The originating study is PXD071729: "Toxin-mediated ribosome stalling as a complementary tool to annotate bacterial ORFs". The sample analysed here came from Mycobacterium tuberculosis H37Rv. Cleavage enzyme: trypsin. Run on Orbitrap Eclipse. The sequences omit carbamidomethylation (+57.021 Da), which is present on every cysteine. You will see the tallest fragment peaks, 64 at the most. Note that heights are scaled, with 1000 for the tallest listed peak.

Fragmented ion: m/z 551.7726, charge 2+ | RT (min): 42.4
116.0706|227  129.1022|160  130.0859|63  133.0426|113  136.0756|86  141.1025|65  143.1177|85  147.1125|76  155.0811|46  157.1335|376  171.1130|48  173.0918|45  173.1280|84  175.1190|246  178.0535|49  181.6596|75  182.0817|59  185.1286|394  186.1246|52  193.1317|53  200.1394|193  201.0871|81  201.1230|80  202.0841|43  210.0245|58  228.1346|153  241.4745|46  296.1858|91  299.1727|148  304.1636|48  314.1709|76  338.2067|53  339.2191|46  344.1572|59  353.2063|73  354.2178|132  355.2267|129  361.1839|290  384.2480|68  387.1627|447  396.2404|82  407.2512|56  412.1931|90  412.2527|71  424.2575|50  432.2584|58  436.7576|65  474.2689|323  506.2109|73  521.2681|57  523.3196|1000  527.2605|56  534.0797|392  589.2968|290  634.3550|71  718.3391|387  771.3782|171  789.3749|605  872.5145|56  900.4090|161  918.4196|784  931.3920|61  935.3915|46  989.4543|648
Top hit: IAEAEDLGER
Estimated confidence: confident
Neutral mass: 1101.531 Da
Matched peaks: 143.1177 -> internal-LG-CO, 157.1335 -> a2, 171.1130 -> internal-LG, 173.0918 -> internal-AE-CO, 175.1190 -> y1, 185.1286 -> b2, 201.0871 -> internal-AE, 304.1636 -> y2, 314.1709 -> b3, 344.1572 -> y3-NH3, 361.1839 -> y3, 474.2689 -> y4, 589.2968 -> y5, 718.3391 -> y6, 789.3749 -> y7, 900.4090 -> y8-H2O, 918.4196 -> y8, 989.4543 -> y9